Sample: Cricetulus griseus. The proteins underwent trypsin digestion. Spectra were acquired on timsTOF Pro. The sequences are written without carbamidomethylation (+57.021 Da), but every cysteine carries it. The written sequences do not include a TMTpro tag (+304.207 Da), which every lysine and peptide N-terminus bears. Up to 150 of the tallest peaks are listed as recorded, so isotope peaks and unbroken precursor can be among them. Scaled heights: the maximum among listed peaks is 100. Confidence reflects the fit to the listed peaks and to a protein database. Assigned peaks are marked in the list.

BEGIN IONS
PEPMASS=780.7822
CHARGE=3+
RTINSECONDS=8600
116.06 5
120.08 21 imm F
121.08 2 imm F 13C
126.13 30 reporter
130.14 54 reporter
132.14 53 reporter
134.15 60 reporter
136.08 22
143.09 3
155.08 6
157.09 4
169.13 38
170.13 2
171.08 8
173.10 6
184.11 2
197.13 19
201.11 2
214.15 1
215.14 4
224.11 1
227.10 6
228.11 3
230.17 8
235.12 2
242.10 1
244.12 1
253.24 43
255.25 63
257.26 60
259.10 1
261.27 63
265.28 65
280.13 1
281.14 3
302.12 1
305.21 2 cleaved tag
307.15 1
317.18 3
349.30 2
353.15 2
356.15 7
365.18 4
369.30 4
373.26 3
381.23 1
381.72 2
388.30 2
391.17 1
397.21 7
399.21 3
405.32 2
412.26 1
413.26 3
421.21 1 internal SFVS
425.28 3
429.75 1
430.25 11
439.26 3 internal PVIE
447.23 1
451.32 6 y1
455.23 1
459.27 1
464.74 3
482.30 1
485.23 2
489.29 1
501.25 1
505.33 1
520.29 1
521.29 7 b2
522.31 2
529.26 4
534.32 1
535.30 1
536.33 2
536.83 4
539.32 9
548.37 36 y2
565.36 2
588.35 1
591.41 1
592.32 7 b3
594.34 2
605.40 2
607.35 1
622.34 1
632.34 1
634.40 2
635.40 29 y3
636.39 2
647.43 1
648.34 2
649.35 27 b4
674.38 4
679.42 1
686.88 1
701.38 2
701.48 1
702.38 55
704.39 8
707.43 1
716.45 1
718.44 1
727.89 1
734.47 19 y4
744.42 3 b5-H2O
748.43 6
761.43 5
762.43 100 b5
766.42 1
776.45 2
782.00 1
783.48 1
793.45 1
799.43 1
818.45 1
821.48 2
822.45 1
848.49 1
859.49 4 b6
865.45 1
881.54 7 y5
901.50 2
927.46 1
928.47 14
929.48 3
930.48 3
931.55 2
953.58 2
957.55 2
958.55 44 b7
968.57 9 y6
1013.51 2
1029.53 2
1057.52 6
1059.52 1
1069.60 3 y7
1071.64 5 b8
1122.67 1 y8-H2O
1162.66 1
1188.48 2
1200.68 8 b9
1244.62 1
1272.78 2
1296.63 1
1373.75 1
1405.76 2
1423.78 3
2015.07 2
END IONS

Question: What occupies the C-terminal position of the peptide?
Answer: That is lysine (K).

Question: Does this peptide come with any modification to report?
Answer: No, nothing to report.

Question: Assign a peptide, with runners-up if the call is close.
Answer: SEAGLPVIEATSFVSPK, 0.99